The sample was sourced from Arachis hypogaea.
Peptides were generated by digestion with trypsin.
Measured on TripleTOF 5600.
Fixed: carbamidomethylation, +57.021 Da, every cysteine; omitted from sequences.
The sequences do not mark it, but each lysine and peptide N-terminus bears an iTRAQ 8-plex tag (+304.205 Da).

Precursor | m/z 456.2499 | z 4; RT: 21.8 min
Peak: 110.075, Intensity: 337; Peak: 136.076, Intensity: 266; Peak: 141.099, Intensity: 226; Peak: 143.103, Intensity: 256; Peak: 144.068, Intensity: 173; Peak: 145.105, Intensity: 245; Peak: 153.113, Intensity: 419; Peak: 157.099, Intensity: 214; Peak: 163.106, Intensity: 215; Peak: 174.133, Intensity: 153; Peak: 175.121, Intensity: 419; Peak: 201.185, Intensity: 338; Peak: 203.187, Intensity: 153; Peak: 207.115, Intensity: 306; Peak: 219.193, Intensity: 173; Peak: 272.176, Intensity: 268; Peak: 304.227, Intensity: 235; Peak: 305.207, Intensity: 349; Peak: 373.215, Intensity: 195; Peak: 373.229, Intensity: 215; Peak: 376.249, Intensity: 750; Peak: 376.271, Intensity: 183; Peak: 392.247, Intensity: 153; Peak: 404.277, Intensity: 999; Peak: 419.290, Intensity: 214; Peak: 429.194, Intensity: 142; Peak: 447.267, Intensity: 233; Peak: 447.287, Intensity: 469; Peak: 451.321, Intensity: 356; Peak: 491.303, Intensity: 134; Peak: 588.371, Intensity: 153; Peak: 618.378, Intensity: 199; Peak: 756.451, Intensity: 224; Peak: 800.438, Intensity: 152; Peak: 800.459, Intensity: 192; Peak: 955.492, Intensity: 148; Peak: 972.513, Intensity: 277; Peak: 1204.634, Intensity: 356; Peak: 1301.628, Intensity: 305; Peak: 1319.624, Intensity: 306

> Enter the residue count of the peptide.
It has 13 residues.

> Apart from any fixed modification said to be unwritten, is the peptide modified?
No, none to report.

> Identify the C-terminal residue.
R = arginine.

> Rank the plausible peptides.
{"VVDTMTDNLRPTR": "90%"}

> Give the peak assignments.
175.121 y1 | 373.215 y3 | 404.277 b1 | 618.378 b3 | 756.451 y6 | 955.492 y8-NH3 | 972.513 y8 | 1204.634 y10 | 1301.628 y11-H2O | 1319.624 y11

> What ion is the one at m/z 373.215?
m/z 373.215, ion y3, the last 3 residues (PTR), charge 1+.

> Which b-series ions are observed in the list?
b1 and b3.